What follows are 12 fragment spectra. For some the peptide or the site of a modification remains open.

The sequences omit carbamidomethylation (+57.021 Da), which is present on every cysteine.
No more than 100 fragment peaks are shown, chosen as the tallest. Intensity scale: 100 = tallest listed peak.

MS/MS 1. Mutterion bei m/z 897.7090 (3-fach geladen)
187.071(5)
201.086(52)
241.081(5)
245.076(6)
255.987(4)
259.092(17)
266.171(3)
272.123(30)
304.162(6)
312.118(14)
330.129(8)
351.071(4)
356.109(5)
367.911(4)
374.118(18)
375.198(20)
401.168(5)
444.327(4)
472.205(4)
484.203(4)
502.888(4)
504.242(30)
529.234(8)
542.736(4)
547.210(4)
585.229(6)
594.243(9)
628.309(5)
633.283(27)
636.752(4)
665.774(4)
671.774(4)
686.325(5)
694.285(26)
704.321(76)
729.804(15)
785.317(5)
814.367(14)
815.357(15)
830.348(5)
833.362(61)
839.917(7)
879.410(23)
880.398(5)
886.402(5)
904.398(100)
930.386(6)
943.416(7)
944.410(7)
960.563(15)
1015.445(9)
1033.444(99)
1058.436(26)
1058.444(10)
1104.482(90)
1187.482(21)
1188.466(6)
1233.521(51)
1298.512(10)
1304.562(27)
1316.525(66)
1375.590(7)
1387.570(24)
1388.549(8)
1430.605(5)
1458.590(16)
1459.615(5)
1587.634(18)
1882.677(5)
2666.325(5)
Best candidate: GGEERVGEEDEEAAEAEAEAEEAER
Assignment confidence: almost certain
Peak annotations:
- 187.071: GE internal
- 201.086: EA internal
- 241.081: EE-H2O internal
- 245.076: ED internal
- 259.092: EE internal
- 272.123: EAA internal
- 304.162: y2+
- 312.118: EEA-H2O internal
- 330.129: EEA internal
- 356.109: EED-H2O internal
- 374.118: EED internal
- 375.198: y3+
- 401.168: EEAA internal
- 472.205: b9++
- 504.242: y4+
- 529.234: b5+
- 594.243: b11++
- 628.309: b6+
- 633.283: y5+
- 694.285: b13++
- 704.321: y6+
- 729.804: b14++
- 785.317: b15-H2O++
- 814.367: b8+
- 815.357: y7-H2O+
- 833.362: y7+
- 904.398: y8+
- 943.416: b9+
- 1015.445: y9-H2O+
- 1033.444: y9+
- 1058.436: b10+
- 1104.482: y10+
- 1187.482: b11+
- 1233.521: y11+
- 1298.512: b12-H2O+
- 1304.562: y12+
- 1316.525: b12+
- 1375.590: y13+
- 1387.570: b13+
- 1430.605: a14+
- 1458.590: b14+
- 1587.634: b15+

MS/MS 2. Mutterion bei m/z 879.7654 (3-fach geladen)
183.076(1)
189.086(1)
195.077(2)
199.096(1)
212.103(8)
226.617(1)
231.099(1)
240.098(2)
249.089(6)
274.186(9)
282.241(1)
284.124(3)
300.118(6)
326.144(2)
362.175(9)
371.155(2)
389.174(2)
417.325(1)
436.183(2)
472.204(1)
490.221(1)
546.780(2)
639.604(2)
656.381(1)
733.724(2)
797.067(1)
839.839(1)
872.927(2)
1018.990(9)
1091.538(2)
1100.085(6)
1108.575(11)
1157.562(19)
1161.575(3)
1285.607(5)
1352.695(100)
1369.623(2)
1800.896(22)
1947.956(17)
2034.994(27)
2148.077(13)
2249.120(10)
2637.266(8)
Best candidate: STEATLSFGYLDPFPPEERPEVR
Assignment confidence: highly likely
Peak annotations:
- 189.086: b2+
- 231.099: TE internal
- 274.186: y2+
- 300.118: b3-H2O+
- 371.155: b4-H2O+
- 389.174: b4+
- 472.204: b5-H2O+
- 490.221: b5+
- 656.381: y5+
- 1091.538: y9-NH3+
- 1108.575: y9+
- 1285.607: b12+
- 1352.695: y11+
- 1800.896: y15+
- 1947.956: y16+
- 2034.994: y17+
- 2148.077: y18+
- 2249.120: y19+

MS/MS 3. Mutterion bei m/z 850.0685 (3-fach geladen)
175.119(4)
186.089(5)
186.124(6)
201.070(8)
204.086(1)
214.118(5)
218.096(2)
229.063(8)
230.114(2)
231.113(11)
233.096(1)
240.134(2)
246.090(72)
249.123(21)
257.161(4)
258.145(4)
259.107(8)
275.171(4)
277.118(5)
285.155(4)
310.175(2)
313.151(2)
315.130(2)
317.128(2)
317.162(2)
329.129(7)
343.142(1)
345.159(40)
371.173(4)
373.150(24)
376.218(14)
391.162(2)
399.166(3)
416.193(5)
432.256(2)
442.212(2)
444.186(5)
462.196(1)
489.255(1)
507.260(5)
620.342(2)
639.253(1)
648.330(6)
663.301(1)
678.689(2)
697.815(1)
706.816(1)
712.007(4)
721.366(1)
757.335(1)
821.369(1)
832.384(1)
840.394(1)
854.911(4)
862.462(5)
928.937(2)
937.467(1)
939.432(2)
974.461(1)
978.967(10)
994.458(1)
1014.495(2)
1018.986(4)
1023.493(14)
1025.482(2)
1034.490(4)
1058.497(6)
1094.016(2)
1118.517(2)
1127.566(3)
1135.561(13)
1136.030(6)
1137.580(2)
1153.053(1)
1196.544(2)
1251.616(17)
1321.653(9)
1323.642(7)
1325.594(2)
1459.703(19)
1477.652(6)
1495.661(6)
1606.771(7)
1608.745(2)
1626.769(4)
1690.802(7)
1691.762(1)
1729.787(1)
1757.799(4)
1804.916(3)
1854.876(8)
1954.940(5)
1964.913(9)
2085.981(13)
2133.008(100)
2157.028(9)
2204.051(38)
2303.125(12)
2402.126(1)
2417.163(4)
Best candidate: MNVAPACLPERDWAESTLMTQK
Assignment confidence: almost certain
Peak annotations:
- 186.124: NV-CO internal
- 214.118: NV internal
- 218.096: a2+
- 229.063: b2-NH3+
- 230.114: TQ internal
- 233.096: MT internal
- 240.134: APA internal
- 246.090: b2+
- 257.161: y2-H2O+
- 258.145: y2-NH3+
- 275.171: y2+
- 285.155: NVA internal
- 317.162: a3+
- 329.129: PAC internal
- 345.159: b3+
- 371.173: CLP internal
- 373.150: DWA internal
- 376.218: y3+
- 399.166: b4-NH3+
- 416.193: b4+
- 442.212: PACL internal
- 489.255: y4-H2O+
- 507.260: y4+
- 620.342: y5+
- 937.467: y8+
- 974.461: y16-NH3++
- 1058.497: y18-NH3++
- 1094.016: y19-NH3++
- 1964.913: y16+
- 2133.008: y18+
- 2204.051: y19+
- 2303.125: y20+
- 2402.126: b21+
- 2417.163: y21+

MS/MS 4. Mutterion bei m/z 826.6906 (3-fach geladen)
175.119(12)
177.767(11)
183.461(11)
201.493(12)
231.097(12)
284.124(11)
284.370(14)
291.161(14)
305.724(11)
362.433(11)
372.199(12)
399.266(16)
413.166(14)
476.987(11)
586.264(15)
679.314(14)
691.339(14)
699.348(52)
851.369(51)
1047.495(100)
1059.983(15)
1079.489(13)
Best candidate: CPQTVIPEGECCPVCSATEQR
Assignment confidence: highly likely
Peak annotations:
- 175.119: y1+
- 231.097: TE internal
- 284.124: PEG internal
- 413.166: PEGE internal
- 586.264: b5+
- 691.339: y6+
- 699.348: b6+
- 851.369: y7+
- 1047.495: y9+

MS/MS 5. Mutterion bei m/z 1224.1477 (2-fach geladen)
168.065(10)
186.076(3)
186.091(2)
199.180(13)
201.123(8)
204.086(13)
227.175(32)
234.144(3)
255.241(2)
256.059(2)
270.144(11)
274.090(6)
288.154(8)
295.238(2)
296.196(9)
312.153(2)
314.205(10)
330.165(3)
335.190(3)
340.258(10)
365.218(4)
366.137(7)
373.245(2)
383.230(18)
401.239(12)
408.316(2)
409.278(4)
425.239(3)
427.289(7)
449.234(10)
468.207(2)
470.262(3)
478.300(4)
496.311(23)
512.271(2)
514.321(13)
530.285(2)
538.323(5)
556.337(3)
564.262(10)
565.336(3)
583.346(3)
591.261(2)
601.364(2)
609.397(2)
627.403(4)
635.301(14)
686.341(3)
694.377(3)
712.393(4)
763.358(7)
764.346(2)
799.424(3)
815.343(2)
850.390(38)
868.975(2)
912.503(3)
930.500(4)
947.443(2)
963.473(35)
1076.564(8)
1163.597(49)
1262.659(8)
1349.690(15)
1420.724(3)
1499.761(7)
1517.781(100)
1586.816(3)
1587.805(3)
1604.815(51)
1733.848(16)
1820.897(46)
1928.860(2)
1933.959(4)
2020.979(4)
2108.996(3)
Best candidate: LLISSLSESPASVSILSQADNTSK
Assignment confidence: almost certain
Peak annotations:
- 199.180: a2+
- 201.123: IS internal
- 227.175: b2+
- 234.144: y2+
- 270.144: ISS-H2O internal
- 288.154: ISS internal
- 296.196: LIS-H2O internal
- 312.153: LSE-H2O internal
- 314.205: LIS internal
- 330.165: LSE internal
- 335.190: y3+
- 340.258: b3+
- 401.239: LISS internal
- 409.278: b4-H2O+
- 427.289: b4+
- 449.234: y4+
- 496.311: b5-H2O+
- 514.321: b5+
- 564.262: y5+
- 609.397: b6-H2O+
- 627.403: b6+
- 635.301: y6+
- 763.358: y7+
- 850.390: y8+
- 912.503: b9-H2O+
- 930.500: b9+
- 963.473: y9+
- 1076.564: y10+
- 1163.597: y11+
- 1262.659: y12+
- 1349.690: y13+
- 1420.724: y14+
- 1499.761: y15-H2O+
- 1517.781: y15+
- 1586.816: y16-H2O+
- 1587.805: y16-NH3+
- 1604.815: y16+
- 1733.848: y17+
- 1820.897: y18+
- 1933.959: y19+
- 2020.979: y20+

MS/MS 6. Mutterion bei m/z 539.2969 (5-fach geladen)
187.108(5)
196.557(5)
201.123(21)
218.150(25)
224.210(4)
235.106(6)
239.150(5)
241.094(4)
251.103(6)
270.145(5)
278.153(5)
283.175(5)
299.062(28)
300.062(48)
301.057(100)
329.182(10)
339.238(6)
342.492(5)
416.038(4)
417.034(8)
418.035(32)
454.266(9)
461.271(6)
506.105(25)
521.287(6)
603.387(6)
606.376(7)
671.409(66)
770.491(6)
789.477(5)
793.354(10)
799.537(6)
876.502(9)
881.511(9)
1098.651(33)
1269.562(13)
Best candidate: VDFTLSSERDFALLSLQVPLKDAK
Assignment confidence: highly likely
Peak annotations:
- 187.108: a2+
- 201.123: y2-NH3+
- 218.150: y2+
- 329.182: SLQ internal
- 339.238: PLK internal
- 454.266: PLKD internal
- 461.271: y4+
- 606.376: y11++
- 671.409: y6+
- 881.511: y8-NH3+
- 1098.651: y10+

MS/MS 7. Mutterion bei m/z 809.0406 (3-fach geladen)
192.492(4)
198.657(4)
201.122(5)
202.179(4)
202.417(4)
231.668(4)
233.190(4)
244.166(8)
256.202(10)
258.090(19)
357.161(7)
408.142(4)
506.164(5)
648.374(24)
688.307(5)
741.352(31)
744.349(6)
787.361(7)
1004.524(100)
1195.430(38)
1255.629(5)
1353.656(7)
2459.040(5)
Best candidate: LSQDMDTCEDILPCVPFSVAK
Assignment confidence: about even
Peak annotations:
- 201.122: b2+
- 258.090: PC internal
- 357.161: PCV internal
- 648.374: y6+
- 688.307: PCVPFS internal
- 1004.524: y9+
- 1195.430: b10+

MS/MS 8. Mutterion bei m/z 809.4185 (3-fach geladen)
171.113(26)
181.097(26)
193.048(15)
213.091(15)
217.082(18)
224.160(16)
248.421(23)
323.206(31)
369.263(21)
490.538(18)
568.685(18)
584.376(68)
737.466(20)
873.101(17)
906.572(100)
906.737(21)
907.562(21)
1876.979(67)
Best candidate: LGYSEPTVYEFSM(+15.99)PPKPNIIK
Assignment confidence: about even
Peak annotations:
- 171.113: b2+
- 217.082: SE internal
- 323.206: PPK internal
- 584.376: y5+
- 906.572: y8+
- 1876.979: y16+

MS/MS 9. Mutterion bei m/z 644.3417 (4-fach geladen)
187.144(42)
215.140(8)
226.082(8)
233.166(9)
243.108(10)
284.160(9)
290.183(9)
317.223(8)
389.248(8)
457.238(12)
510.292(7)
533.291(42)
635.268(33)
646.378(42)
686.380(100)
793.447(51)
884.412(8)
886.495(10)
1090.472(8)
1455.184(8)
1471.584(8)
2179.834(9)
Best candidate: TLNQPDSQLQLTTGNGLFLSEGLK
Assignment confidence: highly likely
Peak annotations:
- 187.144: a2+
- 215.140: b2+
- 243.108: NQ internal
- 317.223: y3+
- 457.238: b4+
- 533.291: y5+
- 646.378: y6+
- 793.447: y7+
- 884.412: b8+

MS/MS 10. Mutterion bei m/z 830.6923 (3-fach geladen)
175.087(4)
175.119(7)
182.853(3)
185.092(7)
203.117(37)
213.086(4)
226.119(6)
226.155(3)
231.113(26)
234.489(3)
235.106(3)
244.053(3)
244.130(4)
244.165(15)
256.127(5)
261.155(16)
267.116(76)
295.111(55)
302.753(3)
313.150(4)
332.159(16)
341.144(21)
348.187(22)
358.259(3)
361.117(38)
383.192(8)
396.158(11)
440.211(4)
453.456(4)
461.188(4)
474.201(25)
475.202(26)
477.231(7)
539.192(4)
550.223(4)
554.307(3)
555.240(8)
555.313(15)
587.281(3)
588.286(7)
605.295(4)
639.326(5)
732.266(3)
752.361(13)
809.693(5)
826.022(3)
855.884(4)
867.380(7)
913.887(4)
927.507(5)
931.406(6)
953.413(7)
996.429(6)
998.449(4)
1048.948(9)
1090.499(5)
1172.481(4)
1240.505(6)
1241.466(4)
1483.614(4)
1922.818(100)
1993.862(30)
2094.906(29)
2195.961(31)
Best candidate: M(+15.99)FTTAPDQVDKEDEDFQESNK
Assignment confidence: almost certain
Peak annotations:
- 185.092: PD-CO internal
- 213.086: PD internal
- 231.113: b2-CH4SO+
- 244.130: y2-NH3+
- 261.155: y2+
- 267.116: a2+
- 295.111: b2+
- 332.159: b3-CH4SO+
- 341.144: PDQ internal
- 348.187: y3+
- 396.158: b3+
- 440.211: PDQV internal
- 477.231: y4+
- 550.223: b5-H2O+
- 555.240: PDQVD internal
- 587.281: y5-H2O+
- 605.295: y5+
- 752.361: y6+
- 855.884: y14++
- 867.380: y7+
- 953.413: y16-NH3++
- 996.429: y8+
- 1172.481: b20++
- 1240.505: y10+
- 1483.614: y12+
- 1922.818: y16+
- 1993.862: y17+
- 2094.906: y18+
- 2195.961: y19+

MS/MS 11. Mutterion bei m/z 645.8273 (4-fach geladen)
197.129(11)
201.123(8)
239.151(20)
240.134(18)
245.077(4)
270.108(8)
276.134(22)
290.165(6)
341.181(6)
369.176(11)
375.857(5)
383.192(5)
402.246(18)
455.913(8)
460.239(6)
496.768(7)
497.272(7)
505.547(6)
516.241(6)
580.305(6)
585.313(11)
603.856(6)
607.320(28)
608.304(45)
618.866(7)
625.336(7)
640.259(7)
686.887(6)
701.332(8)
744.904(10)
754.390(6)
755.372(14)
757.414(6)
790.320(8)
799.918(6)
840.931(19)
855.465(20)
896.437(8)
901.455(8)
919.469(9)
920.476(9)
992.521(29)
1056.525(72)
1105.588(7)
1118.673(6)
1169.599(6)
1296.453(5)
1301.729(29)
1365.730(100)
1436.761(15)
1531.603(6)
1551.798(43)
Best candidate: QKPDGVFQEDAPVIHQEM(+15.99)IGGLR
Assignment confidence: highly likely
Peak annotations:
- 197.129: PV internal
- 239.151: b2-H2O+
- 240.134: b2-NH3+
- 245.077: ED internal
- 270.108: PDG internal
- 276.134: FQ internal
- 341.181: KPD internal
- 369.176: PDGV internal
- 383.192: DAPV internal
- 402.246: y4+
- 455.913: y12+++
- 460.239: y8++
- 585.313: y10++
- 607.320: b6-H2O+
- 608.304: b6-NH3+
- 625.336: b6+
- 754.390: b7-H2O+
- 755.372: b7-NH3+
- 840.931: y15++
- 855.465: y8-CH4SO+
- 896.437: y16-NH3++
- 901.455: y8-H2O+
- 919.469: y8+
- 920.476: y8+ 13C
- 1056.525: y9+
- 1169.599: y10+
- 1301.729: y12-CH4SO+
- 1365.730: y12+
- 1436.761: y13+
- 1551.798: y14+

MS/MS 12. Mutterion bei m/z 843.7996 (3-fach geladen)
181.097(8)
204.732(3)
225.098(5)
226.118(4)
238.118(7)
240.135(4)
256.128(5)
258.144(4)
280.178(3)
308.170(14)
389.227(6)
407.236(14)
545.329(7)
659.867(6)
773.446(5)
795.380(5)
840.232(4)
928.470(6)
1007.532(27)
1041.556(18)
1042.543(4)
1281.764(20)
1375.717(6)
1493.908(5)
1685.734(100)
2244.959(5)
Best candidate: EKPQSTISGLLGPTLYAEVGDIIK
Assignment confidence: highly likely
Peak annotations:
- 238.118: GPT-H2O internal
- 240.135: b2-H2O+
- 256.128: GPT internal
- 258.144: b2+
- 545.329: y5+
- 659.867: y12++
- 773.446: y7+
- 928.470: b9+
- 1007.532: y9+
- 1041.556: b10+

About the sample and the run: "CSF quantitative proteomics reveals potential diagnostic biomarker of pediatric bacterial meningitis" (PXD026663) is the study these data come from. Material from Homo sapiens was analysed. Label-free proteomics of cerebrospinal fluid from children with bacterial meningitis, viral meningitis and non-infected hospital controls. The aim is to find proteins that distinguish bacterial meningitis from the other groups as diagnostic biomarkers. Proteins were digested with trypsin. Mass spectrometer used: Q Exactive. Processing: isotope clusters collapsed and converted to charge 1; other peaks left as measured.